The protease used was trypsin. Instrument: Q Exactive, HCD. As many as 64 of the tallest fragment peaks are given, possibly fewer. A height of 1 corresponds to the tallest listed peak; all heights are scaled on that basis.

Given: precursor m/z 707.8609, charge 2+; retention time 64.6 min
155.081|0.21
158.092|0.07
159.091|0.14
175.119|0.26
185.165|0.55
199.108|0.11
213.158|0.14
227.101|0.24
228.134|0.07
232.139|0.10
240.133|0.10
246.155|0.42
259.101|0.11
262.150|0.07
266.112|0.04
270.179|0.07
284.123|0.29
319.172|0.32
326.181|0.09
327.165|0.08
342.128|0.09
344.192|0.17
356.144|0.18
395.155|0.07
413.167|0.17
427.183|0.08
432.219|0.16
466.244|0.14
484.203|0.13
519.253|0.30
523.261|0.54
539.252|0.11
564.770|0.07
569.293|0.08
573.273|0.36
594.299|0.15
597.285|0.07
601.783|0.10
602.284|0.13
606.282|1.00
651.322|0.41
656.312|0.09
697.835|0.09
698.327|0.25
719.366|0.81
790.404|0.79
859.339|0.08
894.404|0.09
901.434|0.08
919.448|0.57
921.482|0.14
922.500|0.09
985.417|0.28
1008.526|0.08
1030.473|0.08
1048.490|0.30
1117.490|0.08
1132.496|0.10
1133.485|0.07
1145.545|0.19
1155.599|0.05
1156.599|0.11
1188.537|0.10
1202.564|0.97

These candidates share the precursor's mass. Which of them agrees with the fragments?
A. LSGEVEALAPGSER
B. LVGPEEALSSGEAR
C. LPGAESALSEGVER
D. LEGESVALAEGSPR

Best fit: B

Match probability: 0.99
Peaks accounted for: 155.081 is GP internal; 158.092 is y1-NH3; 175.119 is y1; 185.165 is a2; 199.108 is PE-CO internal; 213.158 is b2; 227.101 is PE internal; 246.155 is y2; 266.112 is GPE-H2O internal; 270.179 is b3; 284.123 is GPE internal; 356.144 is PEE internal; 413.167 is GPEE internal; 427.183 is PEEA internal; 432.219 is y4; 519.253 is y5; 573.273 is y11^2; 601.783 is y12^2; 602.284 is y12^2 13C; 606.282 is y6; 651.322 is y13^2; 719.366 is y7; 790.404 is y8; 901.434 is y9-H2O; 919.448 is y9; 1030.473 is y10-H2O; 1048.490 is y10; 1145.545 is y11; 1202.564 is y12